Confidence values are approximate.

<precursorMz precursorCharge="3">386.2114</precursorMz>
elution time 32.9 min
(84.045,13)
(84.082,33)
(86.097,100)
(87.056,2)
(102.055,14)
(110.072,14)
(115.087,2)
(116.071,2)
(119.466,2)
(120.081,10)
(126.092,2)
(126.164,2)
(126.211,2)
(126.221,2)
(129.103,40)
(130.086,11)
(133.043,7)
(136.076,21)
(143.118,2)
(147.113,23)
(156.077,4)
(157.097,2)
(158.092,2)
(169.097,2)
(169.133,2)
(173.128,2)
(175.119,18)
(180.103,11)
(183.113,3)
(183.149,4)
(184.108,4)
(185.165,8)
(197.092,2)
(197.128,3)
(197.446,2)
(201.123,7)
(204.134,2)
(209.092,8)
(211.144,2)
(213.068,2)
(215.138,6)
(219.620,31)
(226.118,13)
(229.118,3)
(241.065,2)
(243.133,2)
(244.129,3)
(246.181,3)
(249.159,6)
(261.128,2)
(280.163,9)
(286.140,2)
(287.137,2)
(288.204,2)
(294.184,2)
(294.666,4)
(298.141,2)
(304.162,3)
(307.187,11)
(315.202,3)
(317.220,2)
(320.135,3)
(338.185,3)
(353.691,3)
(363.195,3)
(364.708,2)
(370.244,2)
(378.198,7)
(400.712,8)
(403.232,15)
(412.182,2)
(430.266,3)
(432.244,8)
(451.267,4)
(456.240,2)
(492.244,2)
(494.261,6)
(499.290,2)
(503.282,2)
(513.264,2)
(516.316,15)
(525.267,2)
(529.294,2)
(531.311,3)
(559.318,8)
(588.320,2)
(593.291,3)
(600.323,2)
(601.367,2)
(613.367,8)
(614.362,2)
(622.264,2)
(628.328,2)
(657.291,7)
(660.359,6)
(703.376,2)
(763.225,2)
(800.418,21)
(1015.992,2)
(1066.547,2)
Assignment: IDKPEANIEK
ID confidence: 95%
PTMs: none; Elemental formula: C50H85N13O18; Calculated mass: 1155.6136 Da; Error: -1.0 ppm; Explained intensity: 42%; Backbone bonds with an ion: 4 of 9; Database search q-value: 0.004; From protein: FI21480p1 (mIF2, Q9VAV2); Residues: 272-281; Organism: Drosophila melanogaster; Stretches of unproven order: I1-D2, P4-A6, N7-E9
Labelled peaks: immonium E-H2O at 84.05 | immonium K-NH3 at 84.08 | immonium L/I at 86.10 | immonium N at 87.06 | immonium E at 102.06 | y1-H2O at 129.10 | y1-NH3 at 130.09 | y1 at 147.11 | a2 at 201.12 | b2 at 229.12 | internal PEA at 298.14 | y7^2 at 400.71 | internal PEAN at 412.18 | y4 at 503.28 | y9-H2O^2 at 513.26 | internal PEANI at 525.27 | y7 at 800.42

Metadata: This one is from Drosophila melanogaster. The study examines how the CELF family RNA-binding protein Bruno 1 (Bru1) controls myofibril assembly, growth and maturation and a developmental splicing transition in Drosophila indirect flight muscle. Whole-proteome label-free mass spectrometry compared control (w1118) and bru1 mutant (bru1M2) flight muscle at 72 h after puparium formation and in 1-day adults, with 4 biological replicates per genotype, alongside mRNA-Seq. Experimental condition: material: flight muscle. The proteins were cleaved with trypsin. The instrument was Q Exactive HF, and the fragmentation method was HCD.